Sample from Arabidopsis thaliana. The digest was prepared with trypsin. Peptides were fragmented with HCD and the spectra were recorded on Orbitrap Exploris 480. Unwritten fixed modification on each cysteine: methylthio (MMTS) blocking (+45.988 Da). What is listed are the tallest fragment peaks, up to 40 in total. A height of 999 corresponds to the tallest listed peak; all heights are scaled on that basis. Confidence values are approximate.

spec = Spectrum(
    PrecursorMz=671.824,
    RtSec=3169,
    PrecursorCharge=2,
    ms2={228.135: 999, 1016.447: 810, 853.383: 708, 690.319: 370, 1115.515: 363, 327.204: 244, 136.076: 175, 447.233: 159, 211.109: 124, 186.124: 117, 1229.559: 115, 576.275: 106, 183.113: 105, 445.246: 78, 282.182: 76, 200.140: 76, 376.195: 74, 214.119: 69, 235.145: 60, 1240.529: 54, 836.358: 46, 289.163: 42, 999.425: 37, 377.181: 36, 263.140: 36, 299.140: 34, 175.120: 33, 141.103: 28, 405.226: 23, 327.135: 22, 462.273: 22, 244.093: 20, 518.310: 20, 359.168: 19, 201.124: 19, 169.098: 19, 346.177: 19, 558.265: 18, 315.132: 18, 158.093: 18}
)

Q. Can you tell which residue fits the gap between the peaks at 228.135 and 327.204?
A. The spacing comes out at 99.069. That corresponds to valine (V), residue mass 99.068.

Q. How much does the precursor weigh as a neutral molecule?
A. 1341.633 Da, which is the difference m/z − 1.00728 multiplied by 2.

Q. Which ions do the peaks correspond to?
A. y1 at 175.120 | y3 at 289.163 | y4 at 376.195 | y5 at 447.233 | y6 at 576.275 | y7 at 690.319 | y8 at 853.383 | y9 at 1016.447 | y10 at 1115.515 | y10++ at 558.265 | y11 at 1229.559 | b2 at 228.135 | b3 at 327.204 | y1-NH3 at 158.093 | y4-NH3 at 359.168 | y8-NH3 at 836.358 | y9-NH3 at 999.425 | b2-NH3 at 211.109 | a2 at 200.140 | int(NV-CO) at 186.124 | int(NV) at 214.119 | int(VY-CO) at 235.145 | int(NE) at 244.093 | int(VY) at 263.140 | int(YY-CO) at 299.140 | int(NEA) at 315.132 | int(YY) at 327.135 | int(NVY) at 377.181 | imm(Y) at 136.076

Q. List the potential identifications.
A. INVYYNEASGGR
Assignment confidence: 99%

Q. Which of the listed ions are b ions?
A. b2 and b3.